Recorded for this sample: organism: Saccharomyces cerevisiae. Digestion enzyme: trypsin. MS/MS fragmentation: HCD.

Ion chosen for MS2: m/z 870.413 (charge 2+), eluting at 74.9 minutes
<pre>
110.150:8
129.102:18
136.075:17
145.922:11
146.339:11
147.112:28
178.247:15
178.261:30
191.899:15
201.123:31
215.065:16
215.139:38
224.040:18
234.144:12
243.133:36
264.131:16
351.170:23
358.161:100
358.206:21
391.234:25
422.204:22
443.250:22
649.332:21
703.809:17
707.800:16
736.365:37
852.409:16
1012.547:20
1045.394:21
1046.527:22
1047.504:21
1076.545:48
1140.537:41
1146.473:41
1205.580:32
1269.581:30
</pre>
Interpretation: IEDIEGTM[Oxidation]VSNLAGM[Oxidation]K
Assignment confidence: 99%
Alternatives: nothing close
Mods: oxidation on M8 and oxidation on M15
Monoisotopic mass: 1738.8117 Da
Explained intensity: 54%
Neutral mass: 1738.811 Da
Stretches of unproven order: I1-E2, G6-V9, N11-L12, G14-M15
Marked peaks:
- 147.112: y1+
- 351.170: y3+
- 422.204: y4+
- 649.332: y6+
- 736.365: y7+
- 1140.537: y11+
- 1269.581: y12+
- 243.133: b2+
- 358.161: b3+
- 129.102: y1-H2O+
- 358.206: y4-CH4SO+
- 1076.545: y11-CH4SO+
- 1205.580: y12-CH4SO+
- 215.139: a2+